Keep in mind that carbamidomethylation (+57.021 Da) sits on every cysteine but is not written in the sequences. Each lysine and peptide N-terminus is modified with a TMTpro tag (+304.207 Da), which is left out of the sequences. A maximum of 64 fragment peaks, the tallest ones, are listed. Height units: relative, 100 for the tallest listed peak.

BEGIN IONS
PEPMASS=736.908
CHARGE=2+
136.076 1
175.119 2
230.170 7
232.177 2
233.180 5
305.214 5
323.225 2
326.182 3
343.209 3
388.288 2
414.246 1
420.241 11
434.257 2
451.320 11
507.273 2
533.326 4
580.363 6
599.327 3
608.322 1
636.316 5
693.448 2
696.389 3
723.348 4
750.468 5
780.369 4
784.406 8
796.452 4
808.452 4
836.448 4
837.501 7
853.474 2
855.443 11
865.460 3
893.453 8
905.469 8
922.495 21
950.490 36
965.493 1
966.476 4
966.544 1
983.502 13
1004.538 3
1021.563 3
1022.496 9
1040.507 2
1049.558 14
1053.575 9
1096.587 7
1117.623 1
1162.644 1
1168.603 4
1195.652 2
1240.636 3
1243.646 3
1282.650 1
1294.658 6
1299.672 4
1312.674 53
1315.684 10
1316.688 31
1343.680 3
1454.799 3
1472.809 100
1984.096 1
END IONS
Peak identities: 451.32 -> y1+ +K; 580.36 -> y2+ +E; 693.45 -> y3+ +L; 750.47 -> y4+ +G; 837.50 -> y5+ +S; 966.54 -> y6+ +E; 1053.58 -> y7+ +S; 420.24 -> b1+ +D; 507.27 -> b2+ +S; 636.32 -> b3+ +E; 723.35 -> b4+ +S; 780.37 -> b5+ +G; 893.45 -> b6+ +L; 1022.50 -> b7+ +E; 608.32 -> a3+; 865.46 -> a6+; 1472.81 -> precursor+; 305.21 -> intact tag
Likeliest peptide: DSESGLEK (99%)
Formula: C50[13C]14H107N11[15N]4O23 | Share of listed intensity explained: 38% | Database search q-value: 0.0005 | Taxon: Python bivittatus | Residues whose order the peaks leave open: none

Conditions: Source species: Python bivittatus. Recorded for this sample: material: heart ventricle tissue; mixed: pooled feeding timepoints (TMT multiplex). Peptides were produced with trypsin as the protease. Mass spectrometer used: Q Exactive HF-X. Processing: isotope clusters collapsed and converted to charge 1; other peaks left as measured.